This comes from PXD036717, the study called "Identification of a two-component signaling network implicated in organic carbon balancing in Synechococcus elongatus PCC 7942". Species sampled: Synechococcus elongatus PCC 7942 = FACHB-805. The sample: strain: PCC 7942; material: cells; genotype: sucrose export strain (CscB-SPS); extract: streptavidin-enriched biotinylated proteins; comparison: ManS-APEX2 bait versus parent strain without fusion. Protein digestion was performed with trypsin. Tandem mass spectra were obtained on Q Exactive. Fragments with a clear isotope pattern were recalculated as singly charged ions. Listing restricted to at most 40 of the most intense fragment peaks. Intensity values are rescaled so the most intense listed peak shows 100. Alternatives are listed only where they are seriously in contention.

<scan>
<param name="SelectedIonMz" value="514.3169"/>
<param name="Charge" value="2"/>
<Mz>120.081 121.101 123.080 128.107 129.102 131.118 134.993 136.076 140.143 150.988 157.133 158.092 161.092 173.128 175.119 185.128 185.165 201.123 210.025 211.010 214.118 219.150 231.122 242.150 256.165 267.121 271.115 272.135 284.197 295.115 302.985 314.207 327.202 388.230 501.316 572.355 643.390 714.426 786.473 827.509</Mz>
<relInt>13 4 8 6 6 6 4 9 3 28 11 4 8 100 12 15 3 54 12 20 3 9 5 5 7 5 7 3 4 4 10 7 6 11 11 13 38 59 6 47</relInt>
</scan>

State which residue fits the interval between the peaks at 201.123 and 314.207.
gap=113.084; residue=leucine or isoleucine (L/I); residue mass=113.084

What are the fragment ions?
* 175.119 = y1+
* 388.230 = y3+
* 501.316 = y4+
* 572.355 = y5+
* 643.390 = y6+
* 714.426 = y7+
* 827.509 = y8+
* 201.123 = b2+
* 314.207 = b3+
* 158.092 = y1-NH3+
* 272.135 = y2-NH3+
* 173.128 = a2+
* 157.133 = int IA-CO
* 185.128 = int IA
* 214.118 = int VN
* 256.165 = int IAA
* 284.197 = int VIA
* 327.202 = int LVN

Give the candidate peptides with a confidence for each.
TVIAAALVNR (99%)

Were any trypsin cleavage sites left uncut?
None present.

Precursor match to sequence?
Using the theoretical m/z of 514.3166, one obtains an error of +0.6 ppm.